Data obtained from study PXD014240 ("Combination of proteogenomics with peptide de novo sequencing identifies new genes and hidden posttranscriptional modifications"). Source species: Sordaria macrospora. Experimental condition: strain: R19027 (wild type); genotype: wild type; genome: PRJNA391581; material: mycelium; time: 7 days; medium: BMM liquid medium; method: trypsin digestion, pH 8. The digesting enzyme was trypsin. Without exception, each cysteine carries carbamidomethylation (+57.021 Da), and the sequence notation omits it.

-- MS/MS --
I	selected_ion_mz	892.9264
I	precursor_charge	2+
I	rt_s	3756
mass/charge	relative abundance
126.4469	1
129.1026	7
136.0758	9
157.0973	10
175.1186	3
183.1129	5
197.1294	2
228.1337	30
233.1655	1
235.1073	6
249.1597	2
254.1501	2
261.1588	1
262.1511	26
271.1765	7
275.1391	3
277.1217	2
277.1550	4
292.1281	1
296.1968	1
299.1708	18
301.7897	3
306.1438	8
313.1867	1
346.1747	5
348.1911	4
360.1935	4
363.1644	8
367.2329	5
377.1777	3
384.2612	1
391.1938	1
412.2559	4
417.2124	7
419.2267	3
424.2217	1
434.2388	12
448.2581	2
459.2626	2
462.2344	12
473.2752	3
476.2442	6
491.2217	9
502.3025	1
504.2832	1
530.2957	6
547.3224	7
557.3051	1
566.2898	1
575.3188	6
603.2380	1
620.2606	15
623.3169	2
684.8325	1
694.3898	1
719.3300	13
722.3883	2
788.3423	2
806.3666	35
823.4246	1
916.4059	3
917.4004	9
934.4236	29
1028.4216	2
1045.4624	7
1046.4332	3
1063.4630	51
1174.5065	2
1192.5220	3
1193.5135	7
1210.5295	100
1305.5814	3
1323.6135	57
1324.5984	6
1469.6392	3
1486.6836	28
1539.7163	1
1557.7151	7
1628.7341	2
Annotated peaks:
ion	m/z
y1	175.1186
y2	262.1511
y3	377.1777
y4	491.2217
y5	620.2606
y6	719.3300
y7	806.3666
y8	934.4236
y9	1063.4630
y10	1210.5295
y11	1323.6135
y12	1486.6836
y13	1557.7151
b2	157.0973
b3	228.1337
b4	299.1708
b5	462.2344
b6	575.3188
b7	722.3883
y5-NH3	603.2380
y8-H2O	916.4059
y8-NH3	917.4004
y9-H2O	1045.4624
y9-NH3	1046.4332
y10-H2O	1192.5220
y10-NH3	1193.5135
y12-NH3	1469.6392
y13-H2O	1539.7163
b6-H2O	557.3051
a2	129.1026
a4	271.1765
a5	434.2388
a6	547.3224
a7	694.3898
int. LF-CO	233.1655
int. AY	235.1073
int. YL-CO	249.1597
int. LF	261.1588
int. YL	277.1550
int. AAY	306.1438
int. AYL	348.1911
int. AAYL	419.2267
int. YLF	424.2217
Y immonium	136.0758
Sequence: GVAAYLFEQSVENDSR
Estimated confidence: 99%
Formula: C77H117N21O28 | Calculated monoisotopic mass: 1783.8377 Da | Matched intensity: 85% | Bonds covered: 14 of 15 | Species: Sordaria macrospora